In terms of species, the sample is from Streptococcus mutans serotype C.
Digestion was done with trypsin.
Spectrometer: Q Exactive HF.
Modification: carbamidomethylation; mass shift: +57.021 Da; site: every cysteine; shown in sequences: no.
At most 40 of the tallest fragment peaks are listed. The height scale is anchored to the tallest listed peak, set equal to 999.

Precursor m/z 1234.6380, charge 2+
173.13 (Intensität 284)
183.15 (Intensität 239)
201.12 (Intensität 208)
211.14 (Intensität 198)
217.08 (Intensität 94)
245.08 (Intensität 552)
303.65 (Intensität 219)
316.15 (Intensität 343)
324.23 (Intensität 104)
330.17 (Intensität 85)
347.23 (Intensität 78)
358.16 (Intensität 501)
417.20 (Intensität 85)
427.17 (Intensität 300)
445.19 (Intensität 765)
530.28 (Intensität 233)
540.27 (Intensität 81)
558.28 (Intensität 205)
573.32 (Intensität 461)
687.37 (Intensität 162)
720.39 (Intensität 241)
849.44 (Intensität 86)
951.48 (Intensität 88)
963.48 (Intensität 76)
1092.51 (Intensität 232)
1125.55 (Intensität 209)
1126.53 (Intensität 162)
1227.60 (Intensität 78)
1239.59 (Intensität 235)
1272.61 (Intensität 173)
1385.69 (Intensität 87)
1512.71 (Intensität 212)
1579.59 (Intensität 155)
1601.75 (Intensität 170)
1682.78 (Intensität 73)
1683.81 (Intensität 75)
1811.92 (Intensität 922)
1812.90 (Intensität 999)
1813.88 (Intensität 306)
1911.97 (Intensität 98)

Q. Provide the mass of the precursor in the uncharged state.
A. 2467.261 Da. Working: subtract the proton mass 1.00728 from the m/z, then multiply by 2.

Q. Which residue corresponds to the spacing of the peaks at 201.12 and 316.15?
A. They sit 115.03 apart, and that matches aspartate (D) (residue mass 115.03).

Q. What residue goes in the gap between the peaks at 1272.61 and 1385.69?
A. The step is 113.08; leucine or isoleucine (L/I) has residue mass 113.08 and matches it.

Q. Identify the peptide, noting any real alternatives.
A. SIDEIVPLTDLFFEEFPELSK
Chance of being right: 90%

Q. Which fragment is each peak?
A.
347.23	y3
573.32	y5
720.39	y6
849.44	y7
1125.55	y9
1272.61	y10
1385.69	y11
1601.75	y13
1811.92	y15
201.12	b2
316.15	b3
445.19	b4
558.28	b5
540.27	b5-H2O
173.13	a2
417.20	a4
530.28	a5
183.15	int. PL-CO
211.14	int. PL
217.08	int. TD
245.08	int. DE
330.17	int. LTD
358.16	int. IDE
687.37	int. PLTDLF

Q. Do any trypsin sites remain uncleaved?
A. No.

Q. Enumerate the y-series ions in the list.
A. y3, y5, y6, y7, y9, y10, y11, y13 and y15.

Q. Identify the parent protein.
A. Glutamate--tRNA ligase (gltX, A0AAX1K1D0), residues 371 to 391.

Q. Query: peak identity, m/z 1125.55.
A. Peak at m/z 1125.55, assigned y9: the last 9 residues (FEEFPELSK), charge 1+.